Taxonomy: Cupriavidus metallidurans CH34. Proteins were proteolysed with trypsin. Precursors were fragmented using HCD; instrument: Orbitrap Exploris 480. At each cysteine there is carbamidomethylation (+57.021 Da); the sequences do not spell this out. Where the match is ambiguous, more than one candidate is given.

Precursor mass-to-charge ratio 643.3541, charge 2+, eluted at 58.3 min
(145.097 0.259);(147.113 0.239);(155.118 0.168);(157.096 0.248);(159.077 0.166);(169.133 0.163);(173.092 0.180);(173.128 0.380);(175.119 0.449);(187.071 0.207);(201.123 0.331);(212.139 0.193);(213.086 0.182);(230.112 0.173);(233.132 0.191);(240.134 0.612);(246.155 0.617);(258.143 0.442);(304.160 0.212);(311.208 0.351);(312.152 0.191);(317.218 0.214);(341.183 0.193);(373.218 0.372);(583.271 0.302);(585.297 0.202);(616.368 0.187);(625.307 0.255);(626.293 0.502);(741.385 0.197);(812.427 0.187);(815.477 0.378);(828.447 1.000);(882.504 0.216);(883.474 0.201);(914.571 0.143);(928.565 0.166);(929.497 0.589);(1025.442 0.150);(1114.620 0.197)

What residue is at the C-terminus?
That is lysine (K).

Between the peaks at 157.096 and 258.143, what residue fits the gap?
Here the gap is 101.047, a match for threonine (T) with its residue mass of 101.048.

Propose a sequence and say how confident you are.
- VGTVTPDVAQ(+0.98)AVK (prob. 95%)

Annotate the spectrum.
ion	m/z
y1+	147.113
b2+	157.096
b3-H2O+	240.134
b3+	258.143
y3+	317.218
int PDVAQ(+0.98)A	583.271
y6+	616.368
y8+	828.447
y9+	929.497

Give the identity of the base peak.
The signal at m/z 828.447 is annotated y8+: the last 8 residues (PDVAQAVK), charge 1+.

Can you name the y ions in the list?
y1, y3, y6, y8 and y9.

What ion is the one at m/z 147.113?
Identity of m/z 147.113: y1+ - the last residue (K), charge 1+.